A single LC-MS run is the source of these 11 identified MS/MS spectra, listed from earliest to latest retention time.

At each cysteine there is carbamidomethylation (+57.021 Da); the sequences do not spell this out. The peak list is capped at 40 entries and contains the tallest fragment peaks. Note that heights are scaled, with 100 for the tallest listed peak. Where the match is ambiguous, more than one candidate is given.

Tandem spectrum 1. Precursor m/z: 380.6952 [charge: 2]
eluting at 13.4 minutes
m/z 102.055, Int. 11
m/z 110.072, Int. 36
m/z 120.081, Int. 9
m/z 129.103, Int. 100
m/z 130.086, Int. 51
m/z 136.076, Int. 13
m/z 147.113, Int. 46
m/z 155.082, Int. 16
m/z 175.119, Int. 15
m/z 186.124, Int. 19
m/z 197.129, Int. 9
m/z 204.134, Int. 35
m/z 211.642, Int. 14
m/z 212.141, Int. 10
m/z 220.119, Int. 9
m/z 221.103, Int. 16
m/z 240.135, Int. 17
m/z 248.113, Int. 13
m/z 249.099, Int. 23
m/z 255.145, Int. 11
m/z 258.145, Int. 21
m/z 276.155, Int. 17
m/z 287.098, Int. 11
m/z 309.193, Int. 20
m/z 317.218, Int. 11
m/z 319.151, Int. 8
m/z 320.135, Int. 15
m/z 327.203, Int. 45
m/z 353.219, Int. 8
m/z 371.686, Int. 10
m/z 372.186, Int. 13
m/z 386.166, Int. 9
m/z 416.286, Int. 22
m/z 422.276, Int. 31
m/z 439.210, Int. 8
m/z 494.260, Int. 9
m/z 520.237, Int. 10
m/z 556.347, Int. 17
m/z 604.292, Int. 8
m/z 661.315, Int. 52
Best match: VGDNVEK
Chance of being right: 0.99
Next best: none
Intensity explained: 43%
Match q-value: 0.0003
Species: Bacillus amyloliquefaciens
Peak assignments: {"y1": 147.113, "y2": 276.155, "y5": 604.292, "y6": 661.315, "b4": 386.166, "y1-NH3": 130.086, "y2-H2O": 258.145, "a2": 129.103, "precursor-H2O^2": 371.686, "precursor-NH3^2": 372.186, "internal GDN": 287.098, "imm(E)": 102.055}

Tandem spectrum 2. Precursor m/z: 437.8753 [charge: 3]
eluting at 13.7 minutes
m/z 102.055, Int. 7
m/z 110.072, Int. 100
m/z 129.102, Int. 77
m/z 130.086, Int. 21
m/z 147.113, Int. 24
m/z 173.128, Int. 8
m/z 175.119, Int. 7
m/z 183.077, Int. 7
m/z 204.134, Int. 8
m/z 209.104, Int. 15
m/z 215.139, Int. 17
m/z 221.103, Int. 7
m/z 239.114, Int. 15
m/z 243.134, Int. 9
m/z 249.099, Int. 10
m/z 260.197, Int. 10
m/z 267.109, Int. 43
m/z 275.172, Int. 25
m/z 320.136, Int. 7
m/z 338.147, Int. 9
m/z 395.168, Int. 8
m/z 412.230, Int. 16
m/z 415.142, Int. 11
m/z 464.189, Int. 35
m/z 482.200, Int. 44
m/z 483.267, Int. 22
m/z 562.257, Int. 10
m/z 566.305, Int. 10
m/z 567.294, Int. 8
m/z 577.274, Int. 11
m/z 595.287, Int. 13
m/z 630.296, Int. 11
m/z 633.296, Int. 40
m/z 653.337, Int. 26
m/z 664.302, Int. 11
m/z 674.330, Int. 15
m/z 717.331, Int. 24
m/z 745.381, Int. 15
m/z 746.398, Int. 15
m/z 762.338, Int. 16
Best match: HEAGSLSM(ox)AHAGK
Chance of being right: 0.99
Next best: none
Intensity explained: 74%
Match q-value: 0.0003
Peak assignments: {"y1": 147.113, "y2": 204.134, "y3": 275.172, "y4": 412.230, "y5": 483.267, "y7": 717.331, "b2": 267.109, "b3": 338.147, "b4": 395.168, "b5": 482.200, "b6": 595.287, "y1-H2O": 129.102, "y1-NH3": 130.086, "y6-CH4SO": 566.305, "y7-CH4SO": 653.337, "b2-H2O": 249.099, "b3-H2O": 320.136, "b5-H2O": 464.189, "b6-H2O": 577.274, "b7-H2O": 664.302, "a2": 239.114, "internal AH": 209.104, "imm(E)": 102.055, "imm(H)": 110.072}

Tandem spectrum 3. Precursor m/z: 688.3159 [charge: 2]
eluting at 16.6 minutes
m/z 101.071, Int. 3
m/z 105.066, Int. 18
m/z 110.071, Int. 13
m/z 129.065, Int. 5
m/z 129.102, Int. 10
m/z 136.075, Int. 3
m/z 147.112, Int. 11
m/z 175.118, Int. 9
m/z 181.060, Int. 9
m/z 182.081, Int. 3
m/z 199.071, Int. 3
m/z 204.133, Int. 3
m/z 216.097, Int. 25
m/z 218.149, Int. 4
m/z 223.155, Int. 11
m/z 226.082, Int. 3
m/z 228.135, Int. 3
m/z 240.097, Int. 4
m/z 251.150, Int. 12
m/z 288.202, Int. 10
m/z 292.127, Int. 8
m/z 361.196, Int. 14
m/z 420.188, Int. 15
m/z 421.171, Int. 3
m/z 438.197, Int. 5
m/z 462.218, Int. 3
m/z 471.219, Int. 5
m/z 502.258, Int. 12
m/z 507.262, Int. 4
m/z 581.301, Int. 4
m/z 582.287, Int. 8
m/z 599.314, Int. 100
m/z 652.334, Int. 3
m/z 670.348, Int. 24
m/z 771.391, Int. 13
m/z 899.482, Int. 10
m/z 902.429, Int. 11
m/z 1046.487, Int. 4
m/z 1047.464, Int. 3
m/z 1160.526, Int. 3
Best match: SQNGSMTAPPSNGK
Chance of being right: 0.99
Next best: none
Intensity explained: 57%
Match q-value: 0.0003
Species: Bacillus amyloliquefaciens
Peak assignments: {"y1": 147.112, "y2": 204.133, "y5": 502.258, "y6": 599.314, "y7": 670.348, "y8": 771.391, "y9": 902.429, "y11": 1046.487, "y12": 1160.526, "b2": 216.097, "y1-H2O": 129.102, "y6-H2O": 581.301, "y6-NH3": 582.287, "y7-H2O": 652.334, "b2-NH3": 199.071, "imm(Q)": 101.071}

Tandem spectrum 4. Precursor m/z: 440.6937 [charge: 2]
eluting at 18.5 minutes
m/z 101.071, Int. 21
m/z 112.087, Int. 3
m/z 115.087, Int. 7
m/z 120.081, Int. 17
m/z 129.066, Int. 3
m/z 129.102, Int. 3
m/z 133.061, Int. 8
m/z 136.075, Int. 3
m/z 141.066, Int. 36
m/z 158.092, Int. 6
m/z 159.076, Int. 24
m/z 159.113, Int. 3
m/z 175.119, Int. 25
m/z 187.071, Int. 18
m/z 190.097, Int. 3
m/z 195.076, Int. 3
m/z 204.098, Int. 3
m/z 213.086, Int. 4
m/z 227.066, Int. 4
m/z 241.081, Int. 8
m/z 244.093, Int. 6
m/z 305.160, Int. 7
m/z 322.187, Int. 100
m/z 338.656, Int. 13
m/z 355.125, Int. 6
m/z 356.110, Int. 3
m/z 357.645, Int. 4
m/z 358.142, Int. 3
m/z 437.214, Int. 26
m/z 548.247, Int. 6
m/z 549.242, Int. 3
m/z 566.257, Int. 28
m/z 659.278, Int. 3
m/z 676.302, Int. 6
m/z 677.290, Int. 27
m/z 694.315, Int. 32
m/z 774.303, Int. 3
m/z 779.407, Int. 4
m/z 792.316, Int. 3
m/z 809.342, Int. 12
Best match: ADQEDFR
Chance of being right: 0.99
Next best: none
Intensity explained: 77%
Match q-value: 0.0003
Peak assignments: {"y1": 175.119, "y2": 322.187, "y3": 437.214, "y4": 566.257, "y5": 694.315, "y6": 809.342, "b2": 187.071, "y1-NH3": 158.092, "y2-NH3": 305.160, "y4-H2O": 548.247, "y5-H2O": 676.302, "y5-NH3": 677.290, "y5-H2O^2": 338.656, "y6-NH3": 792.316, "a2": 159.076, "internal DQ": 244.093, "imm(Q)": 101.071, "imm(R-NH3)": 112.087, "imm(F)": 120.081}

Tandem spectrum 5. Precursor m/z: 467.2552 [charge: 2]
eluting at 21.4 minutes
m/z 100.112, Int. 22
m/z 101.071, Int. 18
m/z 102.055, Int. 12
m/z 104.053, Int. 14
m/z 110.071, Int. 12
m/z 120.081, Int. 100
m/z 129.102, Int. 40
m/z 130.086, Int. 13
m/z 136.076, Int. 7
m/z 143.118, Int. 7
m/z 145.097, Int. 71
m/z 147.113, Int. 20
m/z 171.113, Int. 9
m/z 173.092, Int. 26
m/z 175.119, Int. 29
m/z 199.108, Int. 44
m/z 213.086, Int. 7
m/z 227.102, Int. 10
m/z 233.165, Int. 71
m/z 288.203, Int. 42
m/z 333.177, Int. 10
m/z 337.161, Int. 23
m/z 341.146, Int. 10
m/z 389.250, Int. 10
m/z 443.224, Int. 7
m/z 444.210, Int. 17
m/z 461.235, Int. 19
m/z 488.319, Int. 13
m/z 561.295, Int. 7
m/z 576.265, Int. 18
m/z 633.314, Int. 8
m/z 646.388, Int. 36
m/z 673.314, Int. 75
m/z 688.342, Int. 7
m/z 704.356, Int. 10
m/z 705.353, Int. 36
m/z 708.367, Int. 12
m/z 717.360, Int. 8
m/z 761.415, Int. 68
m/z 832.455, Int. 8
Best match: TADGTVLTR
Chance of being right: 0.99
Next best: none
Intensity explained: 27%
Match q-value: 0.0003
Species: Bacillus amyloliquefaciens
Peak assignments: {"y1": 175.119, "y3": 389.250, "y4": 488.319, "y6": 646.388, "y7": 761.415, "y8": 832.455, "b2": 173.092, "a2": 145.097}

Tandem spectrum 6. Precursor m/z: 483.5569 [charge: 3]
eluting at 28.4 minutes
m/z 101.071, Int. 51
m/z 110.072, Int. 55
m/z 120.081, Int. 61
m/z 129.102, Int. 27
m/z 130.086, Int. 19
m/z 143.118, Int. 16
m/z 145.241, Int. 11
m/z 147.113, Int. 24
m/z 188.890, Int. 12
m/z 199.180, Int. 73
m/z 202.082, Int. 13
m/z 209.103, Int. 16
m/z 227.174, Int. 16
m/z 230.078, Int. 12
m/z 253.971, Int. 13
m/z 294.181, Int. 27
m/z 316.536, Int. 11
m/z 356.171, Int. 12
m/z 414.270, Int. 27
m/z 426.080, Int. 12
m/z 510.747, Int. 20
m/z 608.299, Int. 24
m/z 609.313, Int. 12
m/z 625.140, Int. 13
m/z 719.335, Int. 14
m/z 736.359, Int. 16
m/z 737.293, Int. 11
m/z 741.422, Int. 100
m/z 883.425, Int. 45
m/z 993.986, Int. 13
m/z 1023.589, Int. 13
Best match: NDQAHFQGEQFK
Chance of being right: 0.99
Next best: none
Intensity explained: 55%
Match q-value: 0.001
Species: Bacillus amyloliquefaciens
Peak assignments: {"y1": 147.113, "y2": 294.181, "y5": 608.299, "y6": 736.359, "y7": 883.425, "y8^2": 510.747, "b2": 230.078, "y1-H2O": 129.102, "y1-NH3": 130.086, "y6-NH3": 719.335, "a2": 202.082, "internal AH": 209.103, "internal AHF": 356.171, "imm(Q)": 101.071, "imm(H)": 110.072, "imm(F)": 120.081}

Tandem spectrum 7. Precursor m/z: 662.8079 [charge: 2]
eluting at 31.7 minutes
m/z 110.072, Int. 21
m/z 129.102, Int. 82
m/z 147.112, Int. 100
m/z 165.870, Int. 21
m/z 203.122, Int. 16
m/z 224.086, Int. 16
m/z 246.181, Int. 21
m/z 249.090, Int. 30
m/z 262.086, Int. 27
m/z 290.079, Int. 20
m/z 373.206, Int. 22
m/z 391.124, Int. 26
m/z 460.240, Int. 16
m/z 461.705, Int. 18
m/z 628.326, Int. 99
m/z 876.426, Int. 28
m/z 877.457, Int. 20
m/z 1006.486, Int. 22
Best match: M(ox)TAETFPASPEK
Chance of being right: 0.90
Next best: none
Intensity explained: 58%
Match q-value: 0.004
Peak assignments: {"y1": 147.112, "y3": 373.206, "y4": 460.240, "y6": 628.326, "b2": 249.090, "y1-H2O": 129.102}

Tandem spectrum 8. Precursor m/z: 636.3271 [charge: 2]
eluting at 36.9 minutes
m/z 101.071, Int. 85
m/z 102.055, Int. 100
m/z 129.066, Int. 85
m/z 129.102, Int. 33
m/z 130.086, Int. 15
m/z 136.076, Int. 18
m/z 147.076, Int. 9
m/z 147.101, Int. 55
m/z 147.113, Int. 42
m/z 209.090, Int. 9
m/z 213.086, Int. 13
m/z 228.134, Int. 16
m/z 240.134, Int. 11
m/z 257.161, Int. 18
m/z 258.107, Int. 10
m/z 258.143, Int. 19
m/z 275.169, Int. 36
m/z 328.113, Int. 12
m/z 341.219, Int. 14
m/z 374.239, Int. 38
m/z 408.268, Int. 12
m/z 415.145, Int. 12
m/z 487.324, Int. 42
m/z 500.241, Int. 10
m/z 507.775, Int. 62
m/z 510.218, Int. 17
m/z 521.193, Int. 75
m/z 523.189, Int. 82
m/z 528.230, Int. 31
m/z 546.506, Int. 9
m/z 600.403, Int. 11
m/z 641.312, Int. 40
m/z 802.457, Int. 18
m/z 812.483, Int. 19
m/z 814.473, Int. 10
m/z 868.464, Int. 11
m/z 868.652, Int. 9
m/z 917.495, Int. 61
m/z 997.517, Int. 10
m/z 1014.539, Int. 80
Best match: GAEPDDSIIVQK
Chance of being right: 0.99
Next best: none
Intensity explained: 72%
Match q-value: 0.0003
Peak assignments: {"y1": 147.113, "y2": 275.169, "y3": 374.239, "y4": 487.324, "y5": 600.403, "y7": 802.457, "y8": 917.495, "y9": 1014.539, "y9^2": 507.775, "b2": 129.066, "b3": 258.107, "y1-H2O": 129.102, "y1-NH3": 130.086, "y2-H2O": 257.161, "y2-NH3": 258.143, "y9-NH3": 997.517, "a2": 101.071, "internal PD": 213.086, "internal VQ": 228.134, "internal PDD": 328.113, "internal IVQ": 341.219, "internal PDDS": 415.145, "internal PDDSI": 528.230, "internal PDDSII": 641.312, "imm(E)": 102.055}

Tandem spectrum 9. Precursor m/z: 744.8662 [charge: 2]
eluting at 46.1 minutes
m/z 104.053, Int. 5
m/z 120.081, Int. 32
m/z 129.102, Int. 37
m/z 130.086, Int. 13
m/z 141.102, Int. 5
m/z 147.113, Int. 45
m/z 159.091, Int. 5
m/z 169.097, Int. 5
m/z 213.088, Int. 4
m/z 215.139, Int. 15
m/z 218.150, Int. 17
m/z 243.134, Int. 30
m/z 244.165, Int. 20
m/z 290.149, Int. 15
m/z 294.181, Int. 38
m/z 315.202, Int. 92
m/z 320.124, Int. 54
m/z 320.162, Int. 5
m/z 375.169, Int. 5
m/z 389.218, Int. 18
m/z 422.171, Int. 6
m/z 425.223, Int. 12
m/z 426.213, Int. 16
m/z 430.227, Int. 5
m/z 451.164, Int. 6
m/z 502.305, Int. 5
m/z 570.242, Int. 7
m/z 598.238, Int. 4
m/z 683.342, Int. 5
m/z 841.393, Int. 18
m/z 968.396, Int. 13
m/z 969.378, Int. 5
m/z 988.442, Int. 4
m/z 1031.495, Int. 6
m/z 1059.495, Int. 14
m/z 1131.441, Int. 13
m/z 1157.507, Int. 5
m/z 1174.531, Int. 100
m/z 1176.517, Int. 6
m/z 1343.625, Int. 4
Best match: RPGDIAACFADPAK
Chance of being right: 0.90
Next best: none
Intensity explained: 57%
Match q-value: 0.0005
Peak assignments: {"y1": 147.113, "y2": 218.150, "y3": 315.202, "y4": 430.227, "b4": 426.213, "b8": 841.393, "b10": 1059.495, "b11": 1174.531, "y1-H2O": 129.102, "y1-NH3": 130.086, "b11-NH3": 1157.507, "internal PA-CO": 141.102, "internal PA": 169.097, "internal DP": 213.088, "imm(F)": 120.081}

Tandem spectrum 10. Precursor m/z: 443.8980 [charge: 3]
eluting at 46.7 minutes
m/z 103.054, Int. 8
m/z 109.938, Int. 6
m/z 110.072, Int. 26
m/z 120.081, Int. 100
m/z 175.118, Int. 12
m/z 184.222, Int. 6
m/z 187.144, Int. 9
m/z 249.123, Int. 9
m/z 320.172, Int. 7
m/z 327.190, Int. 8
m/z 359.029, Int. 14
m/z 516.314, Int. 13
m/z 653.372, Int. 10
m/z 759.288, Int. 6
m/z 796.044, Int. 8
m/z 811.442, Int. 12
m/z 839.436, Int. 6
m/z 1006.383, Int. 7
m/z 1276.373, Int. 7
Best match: FEELSAHLVER
Chance of being right: 0.90
Next best: none
Intensity explained: 70%
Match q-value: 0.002
Species: Bacillus amyloliquefaciens
Peak assignments: {"y1": 175.118, "y4": 516.314, "y5": 653.372, "y5^2": 327.190, "y7": 811.442, "a2": 249.123, "imm(H)": 110.072, "imm(F)": 120.081}

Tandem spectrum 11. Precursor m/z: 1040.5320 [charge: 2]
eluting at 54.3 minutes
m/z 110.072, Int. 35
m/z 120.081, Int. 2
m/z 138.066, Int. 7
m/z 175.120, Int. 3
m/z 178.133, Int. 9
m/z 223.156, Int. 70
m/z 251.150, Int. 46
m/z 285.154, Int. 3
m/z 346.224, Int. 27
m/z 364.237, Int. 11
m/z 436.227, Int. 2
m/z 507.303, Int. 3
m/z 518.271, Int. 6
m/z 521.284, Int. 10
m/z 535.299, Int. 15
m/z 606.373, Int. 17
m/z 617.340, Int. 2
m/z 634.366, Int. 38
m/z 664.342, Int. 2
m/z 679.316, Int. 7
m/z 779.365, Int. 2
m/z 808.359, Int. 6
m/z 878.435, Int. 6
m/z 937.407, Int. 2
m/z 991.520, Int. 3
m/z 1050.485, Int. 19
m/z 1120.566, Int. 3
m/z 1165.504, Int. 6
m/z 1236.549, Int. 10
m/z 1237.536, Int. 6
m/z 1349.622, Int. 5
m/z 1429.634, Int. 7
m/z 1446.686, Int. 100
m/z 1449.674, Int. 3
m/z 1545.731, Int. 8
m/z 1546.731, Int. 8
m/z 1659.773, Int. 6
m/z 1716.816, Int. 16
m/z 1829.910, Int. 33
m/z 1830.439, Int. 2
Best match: HILGNVPIADLEENEFNR
Chance of being right: 0.90
Next best: none
Intensity explained: 89%
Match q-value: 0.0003
Peak assignments: {"y1": 175.120, "y3": 436.227, "y5": 679.316, "y6": 808.359, "y7": 937.407, "y8": 1050.485, "y9": 1165.504, "y10": 1236.549, "y11": 1349.622, "y12": 1446.686, "y13": 1545.731, "y14": 1659.773, "y15": 1716.816, "y16": 1829.910, "b2": 251.150, "b3": 364.237, "b5": 535.299, "b6": 634.366, "b3-H2O": 346.224, "b5-NH3": 518.271, "b6-NH3": 617.340, "a2": 223.156, "a5": 507.303, "a6": 606.373, "internal LGN": 285.154, "imm(H)": 110.072, "imm(F)": 120.081, "y13 13C": 1546.731}

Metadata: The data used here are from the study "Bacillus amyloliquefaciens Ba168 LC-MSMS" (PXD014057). The specimen is from Bacillus amyloliquefaciens. The sample: strain: Ba168 (CGMCC 6462); material: culture supernatant proteins; medium: inorganic nitrogen medium (glucose, ammonium sulfate); time: 72 h; extract: ammonium sulfate precipitate, tryptic digest. The digest was prepared with trypsin. The instrument in this experiment was Q Exactive.